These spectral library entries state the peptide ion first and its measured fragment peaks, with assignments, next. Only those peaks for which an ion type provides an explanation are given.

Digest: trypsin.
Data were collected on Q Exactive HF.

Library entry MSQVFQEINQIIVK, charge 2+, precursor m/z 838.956
120.082 311 Imm-F
147.110 521 y1
191.086 124 a2
229.154 322 y2-NH3
246.180 472 y2
315.170 312 internal SQV
329.130 910 b3-H2O
347.141 999 b3
356.195 391 internal INQ
359.259 444 y3
405.180 160 internal FQE
418.214 226 a4
446.209 334 b4
472.352 235 y4
714.454 431 y6
827.531 412 y7
956.583 433 y8
1067.611 232 y9-NH3
1084.643 394 y9
1231.711 873 y10
1330.772 230 y11
Est. probability: 99%